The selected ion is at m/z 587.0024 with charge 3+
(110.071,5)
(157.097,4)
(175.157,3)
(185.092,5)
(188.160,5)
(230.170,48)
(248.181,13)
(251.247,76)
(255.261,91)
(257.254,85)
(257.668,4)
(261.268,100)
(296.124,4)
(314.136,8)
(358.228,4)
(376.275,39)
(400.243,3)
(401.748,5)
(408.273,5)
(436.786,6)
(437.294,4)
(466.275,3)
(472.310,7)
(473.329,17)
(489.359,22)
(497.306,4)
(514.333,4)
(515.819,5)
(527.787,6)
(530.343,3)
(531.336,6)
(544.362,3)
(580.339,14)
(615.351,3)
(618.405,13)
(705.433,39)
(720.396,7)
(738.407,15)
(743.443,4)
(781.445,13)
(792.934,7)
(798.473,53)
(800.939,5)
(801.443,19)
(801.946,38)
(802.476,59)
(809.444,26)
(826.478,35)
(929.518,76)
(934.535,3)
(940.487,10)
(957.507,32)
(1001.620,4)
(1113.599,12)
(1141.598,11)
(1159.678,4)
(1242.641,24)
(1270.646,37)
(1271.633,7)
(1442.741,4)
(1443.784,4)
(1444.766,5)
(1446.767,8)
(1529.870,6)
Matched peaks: 230.17 (intact tag) | 257.67 (b2++) | 296.12 (int. PSE-H2O) | 314.14 (int. PSE) | 358.23 (b1+) | 376.28 (y1+) | 401.75 (y5++) | 489.36 (y2+) | 497.31 (b2-NH3+) | 514.33 (b2+) | 527.79 (b8++) | 618.41 (y3+) | 705.43 (y4+) | 738.41 (b5-NH3+) | 798.47 (a6+) | 809.44 (b6-NH3+) | 826.48 (b6+) | 929.52 (a7+) | 940.49 (b7-NH3+) | 957.51 (b7+) | 1113.60 (a9+) | 1141.60 (b9+) | 1242.64 (a10+) | 1270.65 (b10+)
Peptide: (tmt)-QRPSGAMPSEIK(tmt) (99%)
Elemental formula: C70[13C]8H133N19[15N]2O22S | Matched intensity: 44% | Species: Mus musculus | Stretches of unproven order: P3-A6

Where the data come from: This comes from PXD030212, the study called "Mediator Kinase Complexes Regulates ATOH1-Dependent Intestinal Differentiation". Sample organism: Mus musculus. Sample conditions: material: small intestinal organoids. enzyme=trypsin. Measured on Orbitrap Exploris 480.